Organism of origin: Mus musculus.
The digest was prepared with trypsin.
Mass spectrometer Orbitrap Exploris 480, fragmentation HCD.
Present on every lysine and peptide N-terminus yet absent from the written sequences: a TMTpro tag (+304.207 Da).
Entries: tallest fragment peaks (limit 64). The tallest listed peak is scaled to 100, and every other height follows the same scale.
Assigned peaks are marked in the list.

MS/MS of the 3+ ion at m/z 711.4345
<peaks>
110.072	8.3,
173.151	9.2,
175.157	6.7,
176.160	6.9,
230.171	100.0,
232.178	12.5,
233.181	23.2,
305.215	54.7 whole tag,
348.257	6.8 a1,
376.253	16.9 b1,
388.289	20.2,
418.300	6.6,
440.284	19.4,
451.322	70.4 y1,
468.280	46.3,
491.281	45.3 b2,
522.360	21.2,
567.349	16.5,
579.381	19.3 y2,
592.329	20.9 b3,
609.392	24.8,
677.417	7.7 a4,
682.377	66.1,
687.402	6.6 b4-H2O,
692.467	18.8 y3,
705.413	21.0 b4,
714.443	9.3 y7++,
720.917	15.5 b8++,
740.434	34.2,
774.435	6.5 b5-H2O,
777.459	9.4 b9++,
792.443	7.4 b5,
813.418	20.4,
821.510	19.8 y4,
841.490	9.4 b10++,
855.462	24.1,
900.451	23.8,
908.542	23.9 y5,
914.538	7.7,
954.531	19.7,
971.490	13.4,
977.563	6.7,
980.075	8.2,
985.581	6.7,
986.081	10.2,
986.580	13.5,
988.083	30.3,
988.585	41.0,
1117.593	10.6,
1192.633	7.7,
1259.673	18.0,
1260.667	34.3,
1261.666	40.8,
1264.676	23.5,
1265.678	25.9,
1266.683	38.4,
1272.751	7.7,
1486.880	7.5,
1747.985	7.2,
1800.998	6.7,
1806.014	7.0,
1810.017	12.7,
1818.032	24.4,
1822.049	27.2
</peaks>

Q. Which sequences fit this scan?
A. ADTISKSELQK (99%)
Looks chimeric with: YVDMSAK [z=2] - 522.360 (y2); 567.349 (b2); 609.392 (y3); 682.377 (b3); 740.434 (y4); 813.418 (b4); 855.462 (y5); 900.451 (b5); 954.531 (y6); 971.490 (b6)